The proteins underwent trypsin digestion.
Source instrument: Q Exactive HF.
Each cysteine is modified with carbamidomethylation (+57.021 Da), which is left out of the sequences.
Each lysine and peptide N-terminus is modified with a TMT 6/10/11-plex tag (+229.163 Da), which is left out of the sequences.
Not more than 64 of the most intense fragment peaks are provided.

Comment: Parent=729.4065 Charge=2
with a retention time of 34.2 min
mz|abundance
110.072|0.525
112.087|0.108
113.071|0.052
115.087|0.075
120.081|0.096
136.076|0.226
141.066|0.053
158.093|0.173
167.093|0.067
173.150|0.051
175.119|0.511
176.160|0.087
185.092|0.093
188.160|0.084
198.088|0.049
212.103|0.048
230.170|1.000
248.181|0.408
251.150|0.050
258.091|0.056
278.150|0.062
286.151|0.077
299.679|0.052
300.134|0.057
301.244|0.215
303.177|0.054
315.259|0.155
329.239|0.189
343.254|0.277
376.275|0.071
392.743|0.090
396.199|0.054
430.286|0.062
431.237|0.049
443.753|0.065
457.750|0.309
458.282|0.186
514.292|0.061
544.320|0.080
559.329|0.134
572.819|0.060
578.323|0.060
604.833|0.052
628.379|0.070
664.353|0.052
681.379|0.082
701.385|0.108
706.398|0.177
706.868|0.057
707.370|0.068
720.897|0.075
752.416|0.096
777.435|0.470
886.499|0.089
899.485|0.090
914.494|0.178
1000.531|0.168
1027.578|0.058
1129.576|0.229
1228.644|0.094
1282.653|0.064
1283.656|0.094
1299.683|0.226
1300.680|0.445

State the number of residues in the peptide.
Residue count: 10.

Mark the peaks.
mz,ion
175.119,y1
303.177,y2
431.237,y3
544.320,y4
681.379,y5
752.416,y6
899.485,y7
1000.531,y8
1129.576,y9
329.239,b1
458.282,b2
559.329,b3
706.398,b4
777.435,b5
914.494,b6
457.750,b6++
1027.578,b7
514.292,b7++
578.323,b8++
158.093,y1-NH3
286.151,y2-NH3
664.353,y5-NH3
301.244,a1
430.286,a2
886.499,a6
720.897,parent-NH3++
251.150,internal HL
110.072,Imm-H
112.087,Imm-R-NH3
120.081,Imm-F
230.170,whole tag

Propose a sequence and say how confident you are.
VETFAHLQQR
Probability: 0.99

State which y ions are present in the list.
y1, y2, y3, y4, y5, y6, y7, y8 and y9.

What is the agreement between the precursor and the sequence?
Calculation gives m/z 729.4068, hence an error of -0.3 ppm.

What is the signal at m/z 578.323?
Peak m/z 578.323 -> b8++: the first 8 residues (VETFAHLQ), charge 2+.